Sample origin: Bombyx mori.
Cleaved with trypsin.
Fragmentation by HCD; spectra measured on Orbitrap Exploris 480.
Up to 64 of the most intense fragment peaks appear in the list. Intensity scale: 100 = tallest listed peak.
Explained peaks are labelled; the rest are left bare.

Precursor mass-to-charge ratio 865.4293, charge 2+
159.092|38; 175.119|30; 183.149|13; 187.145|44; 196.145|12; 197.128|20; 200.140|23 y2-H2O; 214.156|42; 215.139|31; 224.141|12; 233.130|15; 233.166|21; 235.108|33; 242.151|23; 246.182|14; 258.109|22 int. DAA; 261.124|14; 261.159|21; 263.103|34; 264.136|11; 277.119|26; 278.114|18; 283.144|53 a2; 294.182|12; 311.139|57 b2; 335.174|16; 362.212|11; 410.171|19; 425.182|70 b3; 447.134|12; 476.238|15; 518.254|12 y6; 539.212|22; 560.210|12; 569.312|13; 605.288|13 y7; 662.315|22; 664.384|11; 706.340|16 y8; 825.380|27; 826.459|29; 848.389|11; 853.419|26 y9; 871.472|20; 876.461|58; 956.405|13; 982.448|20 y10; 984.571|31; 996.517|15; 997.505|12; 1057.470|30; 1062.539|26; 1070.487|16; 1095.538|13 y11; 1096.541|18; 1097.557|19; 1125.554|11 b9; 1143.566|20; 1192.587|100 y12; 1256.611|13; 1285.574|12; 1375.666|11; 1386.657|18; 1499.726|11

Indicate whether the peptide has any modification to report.
No, nothing to report.

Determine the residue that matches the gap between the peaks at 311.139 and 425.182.
That is a gap of 114.043, so it matches asparagine (N) (residue mass 114.043).

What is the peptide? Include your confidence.
FYNLPLEFTSGGDAAK
Assignment confidence: almost certain
Also possible: none
Apparently also in the isolation window: ITDDDLTMYWDDVK (2+, m/z 865.38): b2 215.139, y2 246.182, y4 476.238, y5 662.315, y6 825.380, y8 1057.470, y10 1285.574